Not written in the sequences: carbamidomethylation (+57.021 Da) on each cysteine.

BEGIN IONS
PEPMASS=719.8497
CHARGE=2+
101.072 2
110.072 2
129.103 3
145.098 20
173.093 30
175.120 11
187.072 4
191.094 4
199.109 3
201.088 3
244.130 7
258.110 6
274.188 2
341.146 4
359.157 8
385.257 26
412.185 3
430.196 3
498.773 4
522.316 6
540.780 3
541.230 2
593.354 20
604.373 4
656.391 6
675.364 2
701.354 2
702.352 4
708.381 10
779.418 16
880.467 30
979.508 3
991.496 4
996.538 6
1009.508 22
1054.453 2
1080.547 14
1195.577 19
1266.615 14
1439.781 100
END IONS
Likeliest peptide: TAADAETADAHPLR (near certain)
Mods: none; Chemical formula: C59H95N19O23; Theoretical neutral mass: 1437.6848 Da; Matched intensity: 67%; Bonds covered: 11 of 13; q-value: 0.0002; Protein match: 4-hydroxybenzoyl-CoA reductase subunit beta (hcrB2, A0ABY3ZBE9); Neutral mass: 1437.685 Da; Residues whose order the peaks leave open: T1-A2, P12-L13
Fragment ions: 110.072 is imm. H, 145.098 is a(2), 173.093 is b(2), 175.120 is y(1), 187.072 is int(AD), 201.088 is int(AE), 244.130 is b(3), 258.110 is int(AAD), 341.146 is b(4)-H2O, 359.157 is b(4), 385.257 is y(3), 412.185 is b(5)-H2O, 430.196 is b(5), 522.316 is y(4), 540.780 is y(10)++, 541.230 is b(6)-H2O, 593.354 is y(5), 708.381 is y(6), 779.418 is y(7), 880.467 is y(8), 991.496 is y(9)-H2O, 1009.508 is y(9), 1054.453 is b(11), 1080.547 is y(10), 1195.577 is y(11), 1266.615 is y(12)

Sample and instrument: Sampled organism(s): Streptomyces rimosus subsp. rimosus. Proteins were subjected to digestion with trypsin. These spectra were measured on Q Exactive HF. These are deconvoluted peaks, so an ion of higher charge, the precursor included, can appear at its 1+ m/z.